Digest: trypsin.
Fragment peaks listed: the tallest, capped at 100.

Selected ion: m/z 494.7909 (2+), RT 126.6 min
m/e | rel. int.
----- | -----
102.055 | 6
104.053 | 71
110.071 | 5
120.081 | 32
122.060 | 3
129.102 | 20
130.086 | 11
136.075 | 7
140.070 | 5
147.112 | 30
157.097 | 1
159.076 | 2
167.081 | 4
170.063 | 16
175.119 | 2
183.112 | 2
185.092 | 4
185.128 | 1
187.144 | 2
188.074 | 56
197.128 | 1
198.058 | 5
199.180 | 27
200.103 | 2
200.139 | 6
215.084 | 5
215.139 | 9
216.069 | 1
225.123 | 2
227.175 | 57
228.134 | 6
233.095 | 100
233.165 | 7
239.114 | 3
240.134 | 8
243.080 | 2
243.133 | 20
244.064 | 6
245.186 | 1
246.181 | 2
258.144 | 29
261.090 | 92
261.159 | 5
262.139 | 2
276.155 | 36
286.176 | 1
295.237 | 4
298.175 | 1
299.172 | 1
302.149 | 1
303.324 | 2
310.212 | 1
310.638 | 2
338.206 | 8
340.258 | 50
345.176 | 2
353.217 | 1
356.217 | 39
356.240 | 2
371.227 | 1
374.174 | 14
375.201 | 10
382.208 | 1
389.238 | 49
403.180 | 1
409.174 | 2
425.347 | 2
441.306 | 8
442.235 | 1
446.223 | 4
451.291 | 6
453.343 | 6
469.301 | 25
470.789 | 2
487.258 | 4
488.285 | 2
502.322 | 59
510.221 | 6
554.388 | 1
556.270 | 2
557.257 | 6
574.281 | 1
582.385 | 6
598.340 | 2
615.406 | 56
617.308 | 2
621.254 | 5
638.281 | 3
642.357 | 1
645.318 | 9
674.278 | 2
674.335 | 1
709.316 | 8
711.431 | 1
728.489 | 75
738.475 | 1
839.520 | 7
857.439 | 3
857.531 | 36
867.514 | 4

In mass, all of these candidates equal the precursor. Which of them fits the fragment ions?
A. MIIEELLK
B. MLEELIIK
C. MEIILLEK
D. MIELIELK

The peptide is MEIILLEK (C).

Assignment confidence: almost certain
Ions assigned: 102.06 Imm-E | 104.05 Imm-M | 129.10 y1-H2O | 130.09 y1-NH3 | 147.11 y1 | 199.18 int(II-CO) | 215.14 int(EI-CO) | 225.12 int(EI-H2O) | 227.18 int(II) | 233.10 a2 | 243.08 b2-H2O | 243.13 int(EI) | 258.14 y2-H2O | 261.09 b2 | 276.16 y2 | 338.21 int(EII-H2O) | 340.26 int(IIL) | 356.22 int(EII) | 371.23 y3-H2O | 374.17 b3 | 389.24 y3 | 453.34 int(IILL) | 469.30 int(EIIL) | 487.26 b4 | 502.32 y4 | 615.41 y5 | 728.49 y6 | 839.52 y7-H2O | 857.53 y7